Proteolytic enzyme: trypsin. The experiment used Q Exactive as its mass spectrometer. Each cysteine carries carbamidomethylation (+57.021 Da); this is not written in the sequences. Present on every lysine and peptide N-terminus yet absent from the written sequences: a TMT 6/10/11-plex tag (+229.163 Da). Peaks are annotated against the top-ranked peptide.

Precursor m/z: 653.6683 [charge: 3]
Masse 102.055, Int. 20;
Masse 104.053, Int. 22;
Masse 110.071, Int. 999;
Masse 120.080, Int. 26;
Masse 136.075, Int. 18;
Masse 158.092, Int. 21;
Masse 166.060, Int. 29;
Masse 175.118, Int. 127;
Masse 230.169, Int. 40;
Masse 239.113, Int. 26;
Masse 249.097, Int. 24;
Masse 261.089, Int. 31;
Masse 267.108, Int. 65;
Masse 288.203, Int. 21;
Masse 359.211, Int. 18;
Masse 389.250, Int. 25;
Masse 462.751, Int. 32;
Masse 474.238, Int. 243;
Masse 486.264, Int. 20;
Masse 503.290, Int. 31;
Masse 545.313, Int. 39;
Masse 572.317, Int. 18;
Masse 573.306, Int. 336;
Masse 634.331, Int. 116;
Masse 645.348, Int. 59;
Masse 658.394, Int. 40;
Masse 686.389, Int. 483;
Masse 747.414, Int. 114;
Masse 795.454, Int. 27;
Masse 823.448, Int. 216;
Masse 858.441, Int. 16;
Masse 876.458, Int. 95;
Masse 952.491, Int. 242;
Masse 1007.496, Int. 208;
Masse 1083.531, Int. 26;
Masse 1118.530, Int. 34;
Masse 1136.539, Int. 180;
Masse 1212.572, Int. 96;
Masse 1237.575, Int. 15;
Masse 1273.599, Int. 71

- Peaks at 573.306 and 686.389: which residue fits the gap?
  For a gap of 113.083, the match is leucine or isoleucine (L/I), with residue mass 113.084.

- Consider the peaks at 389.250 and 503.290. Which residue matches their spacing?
  Taking the difference yields 114.040, in agreement with asparagine (N), residue mass 114.043.

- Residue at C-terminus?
  Arginine, written R.

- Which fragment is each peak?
  y1 +R 175.118, y2 +I 288.203, y3 +T 389.250, y4 +N 503.290, y5 +M 634.331, y6 +I 747.414, y7 +E 876.458, y8 +M 1007.496, y9 +E 1136.539, y10 +H 1273.599, b1 +E 359.211, b2 +D 474.238, b3 +V 573.306, b4 +I 686.389, b5 +H 823.448, b6 +E 952.491, b7 +M 1083.531, b8 +E 1212.572, y1-NH3 158.092, y4-NH3 486.264, y7-H2O 858.441, y9-H2O 1118.530, a3 545.313, a4 658.394, a5 795.454, int(HE-CO) 239.113, int(HE-H2O) 249.097, int(EM) 261.089, int(HE) 267.108, immonium E 102.055, immonium M 104.053, immonium H 110.071, tag ion 230.169

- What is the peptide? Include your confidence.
  EDVIHEMEIMNTIR
Estimated confidence: almost certain

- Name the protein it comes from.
  Obscurin (obscurin, I2G9D9), residues 314 to 327; it is shared, with other genes numbering 1.

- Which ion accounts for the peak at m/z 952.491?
  Identity of m/z 952.491: b6 - the first 6 residues (EDVIHE), charge 1+.

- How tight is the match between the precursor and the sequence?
  The calculated m/z comes out at 653.6674, for an error of +1.3 ppm.